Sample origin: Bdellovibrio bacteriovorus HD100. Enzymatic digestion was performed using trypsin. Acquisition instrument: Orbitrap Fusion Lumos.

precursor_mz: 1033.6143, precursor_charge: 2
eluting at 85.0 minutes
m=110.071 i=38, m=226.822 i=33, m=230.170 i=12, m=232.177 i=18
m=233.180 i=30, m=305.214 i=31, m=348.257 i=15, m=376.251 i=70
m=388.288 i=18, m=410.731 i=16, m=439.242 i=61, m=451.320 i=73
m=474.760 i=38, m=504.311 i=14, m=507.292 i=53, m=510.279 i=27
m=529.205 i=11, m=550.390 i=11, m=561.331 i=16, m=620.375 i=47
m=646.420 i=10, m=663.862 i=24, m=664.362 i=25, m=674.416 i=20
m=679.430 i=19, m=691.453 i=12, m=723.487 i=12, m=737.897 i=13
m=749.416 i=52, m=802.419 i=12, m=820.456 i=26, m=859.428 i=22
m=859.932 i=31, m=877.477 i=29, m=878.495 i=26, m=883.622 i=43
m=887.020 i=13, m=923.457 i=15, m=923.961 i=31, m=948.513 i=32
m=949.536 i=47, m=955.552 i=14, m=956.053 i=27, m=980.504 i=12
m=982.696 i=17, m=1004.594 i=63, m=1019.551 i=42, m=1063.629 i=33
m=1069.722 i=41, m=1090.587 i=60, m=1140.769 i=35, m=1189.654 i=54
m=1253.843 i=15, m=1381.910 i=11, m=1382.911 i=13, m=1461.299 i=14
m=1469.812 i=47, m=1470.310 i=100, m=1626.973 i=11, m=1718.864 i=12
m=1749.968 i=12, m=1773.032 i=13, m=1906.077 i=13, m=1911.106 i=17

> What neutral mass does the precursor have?
M = (m/z − 1.00728) × 2 = 2065.214 Da.

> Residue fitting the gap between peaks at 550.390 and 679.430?
Observed difference: 129.040. Matching residue: glutamate (E). Residue mass: 129.043.

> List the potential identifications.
{"[TMTpro]-AQGIGFAIPIDEVK[TMTpro]": "99%"}

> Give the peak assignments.
451.320 is y1, 376.251 is b1, 1004.594 is y6, 949.536 is b7, 305.214 is cleaved tag, 674.416 is b4, 679.430 is y3, 561.331 is b3, 348.257 is a1, 504.311 is b2, 550.390 is y2, 646.420 is a4
Apparently also in the isolation window: [TMTpro]-AMIEAGAAAVHFEDQLASVK[TMTpro]K[TMTpro] (3+, m/z 1033.59): 507.292 is b2, 620.375 is b3, 749.416 is b4, 820.456 is b5, 877.477 is b6, 883.622 is y2, 948.513 is b7, 982.696 is y3, 1019.551 is b8, 1069.722 is y4, 1090.587 is b9, 1189.654 is b10, 1253.843 is y6, 1381.910 is y7, 1773.032 is y10